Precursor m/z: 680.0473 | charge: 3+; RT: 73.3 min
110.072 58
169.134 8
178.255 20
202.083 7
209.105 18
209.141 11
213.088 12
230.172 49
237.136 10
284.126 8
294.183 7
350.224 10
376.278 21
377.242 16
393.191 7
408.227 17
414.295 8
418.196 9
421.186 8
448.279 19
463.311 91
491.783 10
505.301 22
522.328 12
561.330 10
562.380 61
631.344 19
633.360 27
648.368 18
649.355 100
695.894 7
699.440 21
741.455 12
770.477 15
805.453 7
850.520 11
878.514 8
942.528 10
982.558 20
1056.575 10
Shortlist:
- [TMT6plex]-FAGQP[Oxidation]PVNPDAHVSK[TMT6plex] (confidence 35%)
- [TMT6plex]-FAGQPP[Oxidation]VNPDAHVSK[TMT6plex] (confidence 35%)
- something unlisted (confidence 30%)
The fragments leave the site open.
Assigned peaks, assuming the first: 110.072 -> imm. H | 209.105 -> int. AH | 209.141 -> int. HV-CO | 213.088 -> int. PD | 230.172 -> intact tag | 237.136 -> int. HV | 284.126 -> int. PDA | 350.224 -> y4 2+ | 376.278 -> y1 | 377.242 -> b1 | 408.227 -> int. PVNP | 421.186 -> int. PDAH | 448.279 -> b2 | 463.311 -> y2 | 491.783 -> y7 2+ | 505.301 -> b3 | 562.380 -> y3 | 633.360 -> b4 | 699.440 -> y4 | 770.477 -> y5 | 942.528 -> b7 | 982.558 -> y7 | 1056.575 -> b8

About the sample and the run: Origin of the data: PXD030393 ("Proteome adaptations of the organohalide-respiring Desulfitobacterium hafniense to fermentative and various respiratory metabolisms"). The sample material stems from Desulfitobacterium hafniense DCB-2. The sample: strain: DCB-2; material: cells; extract: OFF-Gel peptide fraction; fraction: 09. For digestion, trypsin was used. Fragmentation: HCD; instrument: Orbitrap Fusion Lumos.